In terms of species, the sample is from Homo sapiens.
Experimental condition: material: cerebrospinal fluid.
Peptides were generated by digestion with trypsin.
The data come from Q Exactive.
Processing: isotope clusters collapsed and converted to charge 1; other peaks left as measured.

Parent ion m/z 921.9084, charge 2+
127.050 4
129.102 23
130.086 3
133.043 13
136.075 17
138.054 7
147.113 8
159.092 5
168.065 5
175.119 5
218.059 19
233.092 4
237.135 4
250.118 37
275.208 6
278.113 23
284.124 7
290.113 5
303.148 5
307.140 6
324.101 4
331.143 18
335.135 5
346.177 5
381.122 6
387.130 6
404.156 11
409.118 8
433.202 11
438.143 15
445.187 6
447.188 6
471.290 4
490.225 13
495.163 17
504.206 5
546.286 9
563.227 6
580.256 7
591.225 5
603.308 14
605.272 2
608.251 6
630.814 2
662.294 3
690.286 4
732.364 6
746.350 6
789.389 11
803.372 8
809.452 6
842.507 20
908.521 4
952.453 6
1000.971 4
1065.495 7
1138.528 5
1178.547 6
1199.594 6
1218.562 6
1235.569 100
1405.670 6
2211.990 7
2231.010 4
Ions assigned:
  129.102 y(1)-H2O
  130.086 y(1)-NH3
  133.043 immonium C(cam)
  136.075 immonium Y
  147.113 y(1)
  159.092 immonium W
  218.059 int(C[Carbamidomethyl]G)
  250.118 a(2)
  278.113 b(2)
  284.124 int(PGE)
  324.101 int(YC[Carbamidomethyl])
  331.143 int(C[Carbamidomethyl]GL)
  381.122 int(YC[Carbamidomethyl]G)
  433.202 y(3)
  438.143 b(3)
  447.188 int(PGEY)
  490.225 y(4)
  495.163 b(4)
  580.256 a(5)
  591.225 b(5)-NH3
  603.308 y(5)
  608.251 b(5)
  746.350 int(PGEYWL)
  789.389 y(6)
  952.453 y(7)
  1138.528 y(9)
  1235.569 y(10)
  1405.670 y(12)
Peptide call: NYC[Carbamidomethyl]GLPGEYWLGND[Carbamidomethyl]K
Confidence in the match: 0.75
Other candidates: none found
Observed mass: 1841.802 Da